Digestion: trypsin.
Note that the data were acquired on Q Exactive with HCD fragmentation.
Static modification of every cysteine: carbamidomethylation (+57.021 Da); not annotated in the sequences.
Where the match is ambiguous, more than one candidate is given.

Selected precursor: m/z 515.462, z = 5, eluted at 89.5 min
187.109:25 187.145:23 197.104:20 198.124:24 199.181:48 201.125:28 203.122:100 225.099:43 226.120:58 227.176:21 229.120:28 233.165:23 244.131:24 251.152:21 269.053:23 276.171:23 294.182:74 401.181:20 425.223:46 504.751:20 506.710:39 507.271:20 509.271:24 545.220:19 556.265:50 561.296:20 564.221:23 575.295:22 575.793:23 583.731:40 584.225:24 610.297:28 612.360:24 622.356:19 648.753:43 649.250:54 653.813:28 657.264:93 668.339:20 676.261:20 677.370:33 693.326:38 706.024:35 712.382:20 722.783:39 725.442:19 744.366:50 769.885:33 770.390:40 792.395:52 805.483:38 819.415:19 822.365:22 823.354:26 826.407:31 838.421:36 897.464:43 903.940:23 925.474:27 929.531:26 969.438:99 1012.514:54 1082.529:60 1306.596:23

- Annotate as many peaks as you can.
  * 294.182 = y2
* 425.223 = y3
* 556.265 = y4
* 693.326 = y5
* 822.365 = y6
* 969.438 = y7
* 1082.529 = y8
* 610.297 = y9^2+
* 1306.596 = y10
* 653.813 = y10^2+
* 706.024 = y18^3+
* 744.366 = y19^3+
* 244.131 = b3
* 276.171 = y2-H2O
* 226.120 = b3-H2O
* 575.793 = b12-H2O^2+
* 401.181 = int(DER)
* 545.220 = int(FEHM)

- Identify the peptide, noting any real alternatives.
  VGSVDERPGITGVSHLFEHMMFK, probability 99%

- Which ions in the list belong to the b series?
  b3.

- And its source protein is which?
  Putative mitochondrial processing peptidase (KsCSTR_03810, Q1PXU6, Kuenenia stuttgartiensis), residues 64 to 86 (shared; other genes: 2).

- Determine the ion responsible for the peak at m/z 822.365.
  m/z 822.365 represents y6, namely the last 6 residues (EHMMFK), charge 1+.

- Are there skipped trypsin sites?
  None were missed.